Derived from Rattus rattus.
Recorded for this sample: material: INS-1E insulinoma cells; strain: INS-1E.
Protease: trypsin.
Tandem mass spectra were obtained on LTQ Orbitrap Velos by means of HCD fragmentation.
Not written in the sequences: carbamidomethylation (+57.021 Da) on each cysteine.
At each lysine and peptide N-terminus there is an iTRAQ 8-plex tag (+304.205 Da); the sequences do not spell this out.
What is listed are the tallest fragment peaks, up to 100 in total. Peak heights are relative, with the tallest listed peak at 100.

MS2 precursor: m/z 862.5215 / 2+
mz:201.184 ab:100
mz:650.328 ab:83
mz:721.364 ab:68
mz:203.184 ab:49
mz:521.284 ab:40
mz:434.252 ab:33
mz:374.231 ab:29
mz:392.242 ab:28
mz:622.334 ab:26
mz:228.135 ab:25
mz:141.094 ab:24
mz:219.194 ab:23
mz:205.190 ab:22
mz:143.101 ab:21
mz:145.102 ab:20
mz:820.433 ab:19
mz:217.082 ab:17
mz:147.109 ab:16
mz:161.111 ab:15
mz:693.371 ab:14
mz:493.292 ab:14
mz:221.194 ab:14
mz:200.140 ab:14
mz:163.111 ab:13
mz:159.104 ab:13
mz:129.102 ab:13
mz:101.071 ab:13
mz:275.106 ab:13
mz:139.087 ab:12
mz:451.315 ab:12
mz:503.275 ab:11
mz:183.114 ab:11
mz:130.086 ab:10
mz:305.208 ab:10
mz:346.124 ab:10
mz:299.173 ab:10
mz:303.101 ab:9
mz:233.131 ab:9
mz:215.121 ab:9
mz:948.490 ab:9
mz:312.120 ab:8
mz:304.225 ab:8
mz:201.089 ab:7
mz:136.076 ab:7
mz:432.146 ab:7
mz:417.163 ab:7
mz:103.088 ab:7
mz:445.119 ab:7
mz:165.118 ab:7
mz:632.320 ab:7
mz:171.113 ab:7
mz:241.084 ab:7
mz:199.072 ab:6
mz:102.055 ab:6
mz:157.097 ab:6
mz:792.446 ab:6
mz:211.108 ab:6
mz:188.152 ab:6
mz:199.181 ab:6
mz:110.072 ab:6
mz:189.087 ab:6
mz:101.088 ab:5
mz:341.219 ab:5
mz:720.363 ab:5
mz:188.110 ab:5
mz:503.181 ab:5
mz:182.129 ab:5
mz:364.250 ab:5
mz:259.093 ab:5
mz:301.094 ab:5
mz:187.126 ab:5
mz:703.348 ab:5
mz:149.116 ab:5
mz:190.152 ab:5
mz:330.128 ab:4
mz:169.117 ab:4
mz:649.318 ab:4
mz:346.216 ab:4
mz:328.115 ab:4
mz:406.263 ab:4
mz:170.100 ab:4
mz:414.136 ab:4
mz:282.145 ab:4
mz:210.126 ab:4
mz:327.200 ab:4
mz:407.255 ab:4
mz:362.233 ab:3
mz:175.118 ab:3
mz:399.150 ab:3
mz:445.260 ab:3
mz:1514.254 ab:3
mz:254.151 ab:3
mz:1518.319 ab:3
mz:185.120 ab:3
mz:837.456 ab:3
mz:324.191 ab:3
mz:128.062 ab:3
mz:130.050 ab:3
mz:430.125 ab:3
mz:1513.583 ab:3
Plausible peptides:
1. SEEAVQVLIK (99%)
PTMs: only the fixed ones
Molecular formula: C63[13C]14H134N18[15N]2O23
Calculated monoisotopic mass: 1723.0341 Da
Mass error: -3.3 ppm
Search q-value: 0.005
Identified fragments: y1 (451.315), b1 (392.242), b2 (521.284), b3 (650.328), b4 (721.364), b5 (820.433), b6 (948.490), b2-18 (503.275), b3-18 (632.320), b4-18 (703.348), a1 (364.250), a2 (493.292), a3 (622.334), a4 (693.371), a5 (792.446), internal-AVQ (299.173), internal-EEA-18 (312.120), internal-VQV (327.200), internal-EEA (330.128), internal-QVL (341.219), Q immonium (101.071), E immonium (102.055), intact tag (305.208)